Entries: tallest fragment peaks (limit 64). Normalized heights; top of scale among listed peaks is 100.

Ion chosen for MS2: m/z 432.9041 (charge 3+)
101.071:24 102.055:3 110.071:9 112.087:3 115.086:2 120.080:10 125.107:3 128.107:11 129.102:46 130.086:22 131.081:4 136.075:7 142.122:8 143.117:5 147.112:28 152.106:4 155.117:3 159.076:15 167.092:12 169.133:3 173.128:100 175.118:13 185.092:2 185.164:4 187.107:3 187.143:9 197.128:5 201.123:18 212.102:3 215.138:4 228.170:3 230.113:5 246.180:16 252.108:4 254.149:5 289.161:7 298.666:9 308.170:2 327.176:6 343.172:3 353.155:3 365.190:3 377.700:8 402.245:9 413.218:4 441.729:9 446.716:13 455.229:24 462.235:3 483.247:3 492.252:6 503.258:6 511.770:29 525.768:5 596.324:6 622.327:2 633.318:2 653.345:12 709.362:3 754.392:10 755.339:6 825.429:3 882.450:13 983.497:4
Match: TVLTGATGH(cam)LNR [strong]
PTMs: carbamidomethylation on H9
Molecular formula: C54H93N19O18
Error: -3.2 ppm
Matched intensity: 42%
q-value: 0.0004
From protein: Complement C3 (C3, P01026)
Location: 75-86
Neutral mass: 1295.690 Da
Peak assignments: 110.071 -> immonium H | 112.087 -> immonium R-NH3 | 173.128 -> a2 | 175.118 -> y1 | 201.123 -> b2 | 212.102 -> TGA-H2O internal | 230.113 -> TGA internal | 289.161 -> y2 | 298.666 -> y4++ | 327.176 -> y5++ | 353.155 -> TGH(cam) internal | 365.190 -> GH(cam)L internal | 377.700 -> y6++ | 402.245 -> y3 | 413.218 -> y7++ | 441.729 -> y8++ | 483.247 -> y9-H2O++ | 492.252 -> y9++ | 596.324 -> y4 | 653.345 -> y5 | 754.392 -> y6 | 825.429 -> y7 | 882.450 -> y8 | 983.497 -> y9

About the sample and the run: Organism of origin: Rattus norvegicus. Sample conditions: method: nanoLC-MS/MS, data-dependent acquisition, label-free. Protease: trypsin.